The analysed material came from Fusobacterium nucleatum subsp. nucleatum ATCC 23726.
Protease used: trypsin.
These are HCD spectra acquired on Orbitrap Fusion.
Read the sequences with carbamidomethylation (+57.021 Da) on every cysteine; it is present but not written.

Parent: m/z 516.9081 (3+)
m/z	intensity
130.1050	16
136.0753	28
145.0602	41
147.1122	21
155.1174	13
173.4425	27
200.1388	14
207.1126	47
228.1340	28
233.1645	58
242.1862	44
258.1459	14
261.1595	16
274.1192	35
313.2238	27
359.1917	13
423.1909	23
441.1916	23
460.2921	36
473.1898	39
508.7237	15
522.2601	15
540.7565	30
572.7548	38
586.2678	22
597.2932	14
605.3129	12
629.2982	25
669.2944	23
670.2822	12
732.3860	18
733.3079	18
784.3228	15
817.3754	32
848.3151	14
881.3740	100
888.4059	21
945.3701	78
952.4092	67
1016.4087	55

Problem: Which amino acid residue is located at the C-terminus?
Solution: Lysine (K)

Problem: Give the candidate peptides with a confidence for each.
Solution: GSFLKAPDM[Oxidation]YM[Oxidation]EK
Confidence: very high, 99%

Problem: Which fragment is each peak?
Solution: immonium Y = 136.0753, b2+ = 145.0602, y1+ = 147.1122, y2-H2O+ = 258.1459, b3-H2O+ = 274.1192, internal-LKA = 313.2238, y3-CH4SO+ = 359.1917, y3+ = 423.1909, y7-CH4SO++ = 441.1916, internal-FLKA = 460.2921, y7++ = 473.1898, y4-CH4SO+ = 522.2601, y9-CH4SO++ = 540.7565, y9++ = 572.7548, y10-CH4SO++ = 597.2932, y10++ = 629.2982, y5-CH4SO+ = 669.2944, y6-CH4SO+ = 784.3228, y6+ = 848.3151, y7-CH4SO+ = 881.3740, y7+ = 945.3701, y8-CH4SO+ = 952.4092, y8+ = 1016.4087

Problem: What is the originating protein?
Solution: Fructose-1,6-bisphosphatase (glpX, D5RCD7), residues 120 to 132.

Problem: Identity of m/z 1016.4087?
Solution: What appears at m/z 1016.4087 is y8+, namely the last 8 residues (APDMYMEK), charge 1+.

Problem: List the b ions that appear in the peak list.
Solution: b2.

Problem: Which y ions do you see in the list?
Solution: y1, y3, y6, y7, y8, y9 and y10.